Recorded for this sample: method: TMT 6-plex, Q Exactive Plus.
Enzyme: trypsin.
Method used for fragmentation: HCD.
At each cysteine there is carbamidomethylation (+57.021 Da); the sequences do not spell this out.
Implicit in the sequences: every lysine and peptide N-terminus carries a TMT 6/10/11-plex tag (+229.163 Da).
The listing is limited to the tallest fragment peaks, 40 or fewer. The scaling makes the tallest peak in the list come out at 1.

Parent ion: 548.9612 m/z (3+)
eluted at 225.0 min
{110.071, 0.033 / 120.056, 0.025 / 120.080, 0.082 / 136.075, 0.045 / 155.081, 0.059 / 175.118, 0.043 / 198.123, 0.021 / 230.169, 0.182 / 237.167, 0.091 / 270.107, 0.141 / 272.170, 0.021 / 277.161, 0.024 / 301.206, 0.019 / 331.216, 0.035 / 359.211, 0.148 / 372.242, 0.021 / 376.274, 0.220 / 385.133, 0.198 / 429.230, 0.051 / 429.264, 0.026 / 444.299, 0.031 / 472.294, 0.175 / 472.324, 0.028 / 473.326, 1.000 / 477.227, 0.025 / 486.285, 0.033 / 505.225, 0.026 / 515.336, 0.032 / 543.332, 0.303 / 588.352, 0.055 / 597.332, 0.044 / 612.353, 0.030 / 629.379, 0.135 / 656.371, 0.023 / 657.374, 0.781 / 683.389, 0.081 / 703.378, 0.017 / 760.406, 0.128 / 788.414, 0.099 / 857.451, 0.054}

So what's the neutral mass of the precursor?
Mass (neutral) 1643.862 Da, computed as (m/z − 1.00728) × 3.

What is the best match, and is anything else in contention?
ELANMPGDDPK
Assignment confidence: 99%

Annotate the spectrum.
internal PG (155.08); cleaved tag (230.17); y2 2+ (237.17); internal PGD (270.11); a1 (331.22); b1 (359.21); y1 (376.27); internal PGDD (385.13); y6 2+ (429.23); a2 (444.30); b2 (472.29); y2 (473.33); a3 (515.34); b3 (543.33); y3 (588.35); a4 (629.38); b4 (657.37); y4 (703.38); y5 (760.41); b5 (788.41); y6 (857.45)

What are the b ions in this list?
b1, b2, b3, b4 and b5.

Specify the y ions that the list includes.
y1, y2, y3, y4, y5 and y6.